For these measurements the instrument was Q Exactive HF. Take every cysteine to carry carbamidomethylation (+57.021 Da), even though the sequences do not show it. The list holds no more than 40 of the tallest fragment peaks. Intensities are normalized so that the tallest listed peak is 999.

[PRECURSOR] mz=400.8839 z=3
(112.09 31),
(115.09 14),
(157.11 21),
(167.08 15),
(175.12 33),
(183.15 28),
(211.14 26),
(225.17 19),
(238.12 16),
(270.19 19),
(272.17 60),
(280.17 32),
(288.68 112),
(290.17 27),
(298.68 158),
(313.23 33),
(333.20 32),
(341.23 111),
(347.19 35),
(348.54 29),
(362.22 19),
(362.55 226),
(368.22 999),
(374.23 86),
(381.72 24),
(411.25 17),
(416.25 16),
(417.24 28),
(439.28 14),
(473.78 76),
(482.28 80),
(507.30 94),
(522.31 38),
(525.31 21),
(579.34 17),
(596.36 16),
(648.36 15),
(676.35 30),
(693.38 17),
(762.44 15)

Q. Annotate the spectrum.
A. imm R-NH3 (112.09), y1-H2O (157.11), y1 (175.12), b2 (270.19), y2 (272.17), y5-NH3²⁺ (290.17), y5²⁺ (298.68), a3 (313.23), y6-H3PO4²⁺ (333.20), b3 (341.23), precursor-H3PO4³⁺ (368.22), y7-H3PO4²⁺ (381.72), y3-NH3 (411.25), b8-H3PO4²⁺ (416.25), y8-H3PO4²⁺ (417.24), y9-H3PO4²⁺ (473.78), y4-NH3 (482.28), b5-H3PO4 (507.30), y5-NH3 (579.34), y5 (596.36), y7-H3PO4 (762.44)

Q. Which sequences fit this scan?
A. {"RLAPS[+79.9663]PARPR": "99%"}

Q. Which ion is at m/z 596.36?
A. m/z 596.36 is due to y5, that is, the last 5 residues (PARPR), charge 1+.